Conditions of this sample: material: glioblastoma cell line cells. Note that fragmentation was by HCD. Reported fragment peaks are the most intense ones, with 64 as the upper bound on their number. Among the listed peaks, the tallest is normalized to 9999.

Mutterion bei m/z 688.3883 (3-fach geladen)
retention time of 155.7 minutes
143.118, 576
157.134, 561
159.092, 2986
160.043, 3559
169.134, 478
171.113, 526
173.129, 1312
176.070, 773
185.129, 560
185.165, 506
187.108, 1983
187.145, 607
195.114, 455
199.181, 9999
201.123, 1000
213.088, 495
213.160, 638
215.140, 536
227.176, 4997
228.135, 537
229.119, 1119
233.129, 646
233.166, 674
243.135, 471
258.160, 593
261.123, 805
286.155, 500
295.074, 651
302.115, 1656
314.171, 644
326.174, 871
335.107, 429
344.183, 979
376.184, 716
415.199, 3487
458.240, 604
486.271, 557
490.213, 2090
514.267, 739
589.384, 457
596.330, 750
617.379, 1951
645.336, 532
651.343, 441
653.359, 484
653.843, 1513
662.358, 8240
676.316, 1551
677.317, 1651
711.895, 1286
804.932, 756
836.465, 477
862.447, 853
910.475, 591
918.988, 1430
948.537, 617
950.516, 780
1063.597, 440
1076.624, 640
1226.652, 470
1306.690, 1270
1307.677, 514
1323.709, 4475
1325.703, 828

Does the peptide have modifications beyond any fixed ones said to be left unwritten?
No.

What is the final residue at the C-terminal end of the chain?
Asparagine, written N.

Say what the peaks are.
{"y3": 376.184, "y5": 651.343, "y5++": 326.174, "y7": 836.465, "y8": 950.516, "y9": 1063.597, "y10": 1226.652, "y11": 1323.709, "y11++": 662.358, "y12++": 711.895, "y13++": 804.932, "y14++": 862.447, "y15++": 918.988, "b2": 227.176, "y4-H2O": 486.271, "y11-NH3": 1306.690, "y11-H2O++": 653.359, "y11-NH3++": 653.843, "y15-NH3++": 910.475, "a2": 199.181, "internal-LD-CO": 201.123, "internal-IN": 228.135, "internal-LD": 229.119, "internal-PY-CO": 233.129, "internal-WV-CO": 258.160, "internal-PY": 261.123, "internal-WV": 286.155, "internal-DW": 302.115, "internal-LDW": 415.199, "internal-LDWV": 514.267, "Imm-W": 159.092}

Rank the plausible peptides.
LILDWVPYINGKFKKDN (99%)

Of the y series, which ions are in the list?
y3, y5, y7, y8, y9, y10, y11, y12, y13, y14 and y15.

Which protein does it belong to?
Cytochrome b-c1 complex subunit 10 (UQCR11, O14957), residues 40 to 56.

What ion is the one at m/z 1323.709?
Ion y11 is the peak at m/z 1323.709: the last 11 residues (PYINGKFKKDN), charge 1+.

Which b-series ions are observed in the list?
b2.